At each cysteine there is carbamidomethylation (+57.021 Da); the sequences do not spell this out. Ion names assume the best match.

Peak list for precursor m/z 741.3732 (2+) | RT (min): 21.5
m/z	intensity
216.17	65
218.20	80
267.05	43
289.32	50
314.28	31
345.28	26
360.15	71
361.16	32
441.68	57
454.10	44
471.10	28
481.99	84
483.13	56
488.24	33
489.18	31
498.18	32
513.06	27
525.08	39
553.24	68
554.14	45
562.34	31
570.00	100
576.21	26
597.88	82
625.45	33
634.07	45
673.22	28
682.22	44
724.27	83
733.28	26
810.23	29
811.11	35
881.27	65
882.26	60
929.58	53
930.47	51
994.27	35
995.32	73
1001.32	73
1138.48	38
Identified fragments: 218.20 [y2] | 289.32 [y3] | 360.15 [y4] | 488.24 [y5] | 929.58 [y9] | 634.07 [y12++] | 216.17 [b2] | 345.28 [b3] | 481.99 [b4] | 553.24 [b5] | 682.22 [b6] | 810.23 [b7] | 881.27 [b8] | 994.27 [b9] | 471.10 [y5-NH3] | 733.28 [prec-NH3++]
Best candidate: SQEHAEQAIQAAAK
Match probability: 0.99
Modifications: none
Precursor error: +3.3 ppm
Intensity explained: 41%
Backbone bonds with an ion: 11 of 13
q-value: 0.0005
Source protein: 1-pyrroline-5-carboxylate dehydrogenase 2 (putC, P94391)
Protein positions: 71-84
Termini: one end was not made by the enzyme
Order taken from the database: S1-Q2, A13-K14

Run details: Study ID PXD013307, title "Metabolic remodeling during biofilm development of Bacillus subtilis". The sample was sourced from Bacillus subtilis subsp. subtilis NCIB 3610 = ATCC 6051 = DSM 10. Conditions of this sample: strain: NCIB 3610; material: pellicle biofilm cells; time: 32 h. The proteins were cleaved with trypsin. The fragmentation method was HCD. Fragment masses are of low resolution, good to about 0.5 m/z.